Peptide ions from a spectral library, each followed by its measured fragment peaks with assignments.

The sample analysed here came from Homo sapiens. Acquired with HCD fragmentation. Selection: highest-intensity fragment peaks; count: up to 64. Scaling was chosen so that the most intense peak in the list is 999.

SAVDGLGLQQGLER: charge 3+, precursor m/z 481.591
120.081 76
129.066 55
131.082 357 <a2>
136.076 45
143.118 137 <AV-CO internal>
159.077 376 <b2>
171.113 122 <AV internal>
175.119 190 <y1>
213.124 68
215.103 43 <VD internal>
240.098 50
242.151 43 <LQ internal>
258.146 143 <b3>
272.123 80 <VDG internal>
286.141 68 <AVD internal>
292.662 83 <y5-H2O(2+)>
299.172 71 <GLQ internal>
300.653 42
304.162 161 <y2>
339.205 46
343.160 80 <AVDG internal>
350.979 95
356.691 174 <y6-H2O(2+)>
357.187 169 <y6-NH3(2+)>
365.696 148 <y6(2+)>
373.170 79 <b4>
380.935 413
398.945 139
412.183 53 <b5-H2O>
417.246 120 <y3>
428.252 54
430.195 72 <b5>
442.235 64 <y8-NH3(2+)>
450.749 65 <y8(2+)>
456.247 82
463.808 47
474.268 979 <y4>
483.220 65
501.231 63
515.282 55 <a6>
525.269 66 <b6-H2O>
535.805 56 <y10(2+)>
543.277 89 <b6>
566.294 48
572.308 67 <a7>
582.290 182 <b7-H2O>
584.312 151 <y5-H2O>
585.300 184 <y5-NH3>
591.362 58
600.299 428 <b7>
602.326 999 <y5>
619.352 27
633.846 44 <y12-H2O(2+)>
634.346 52 <y12-H2O(2+) isotope>
642.848 79 <y12(2+)>
685.388 47
695.362 105
696.347 68
712.375 46 <y6-H2O>
713.362 422 <y6-NH3>
730.385 586 <y6>
843.467 48 <y7>
883.465 77 <y8-NH3>
900.490 309 <y8>
ID confidence: 99%

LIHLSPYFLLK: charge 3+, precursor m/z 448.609
199.181 186 <a2>
223.156 99 <IH-CO internal>
227.175 60 <b2>
233.128 139 <PY-CO internal>
233.164 263 <FL-CO internal>
234.124 37
242.186 113 <y2-H2O>
251.150 426 <IH internal>
260.197 624 <y2>
261.124 89 <PY internal>
261.160 307 <FL internal>
268.681 86
279.146 35
282.679 72 <b5(2+)>
283.144 66 <YF-CO internal>
287.689 31
290.161 80
302.161 34
308.202 35
311.139 135 <YF internal>
317.207 32
320.172 88 <HLS-H2O internal>
322.201 213 <b6-H2O(2+)>
331.205 339 <b6(2+)>
338.183 161 <HLS internal>
346.223 103 <b3-H2O>
361.028 32
362.025 84
364.234 542 <b3>
373.281 358 <y3>
390.736 250 <y6(2+)>
408.191 151 <PYF internal>
424.226 112 <YFL internal>
433.254 101
435.234 35 <HLSP internal>
451.266 185 <IHLS internal>
461.292 31
477.320 195 <b4>
479.259 128
493.281 33
520.350 999 <y4>
521.276 102 <PYFL internal>
530.309 37
533.219 32
534.219 35
536.355 73 <a5>
546.340 332 <b5-H2O>
548.320 76
559.321 66 <y9(2+)>
564.351 743 <b5>
576.314 37
582.337 71
595.366 38
643.391 72 <b6-H2O>
661.406 132 <b6>
683.409 274 <y5>
695.422 37
780.471 226 <y6>
809.510 32
824.467 155 <b7>
858.454 33
867.494 110 <y7>
971.536 80 <b8>
980.580 97 <y8>
ID confidence: 99%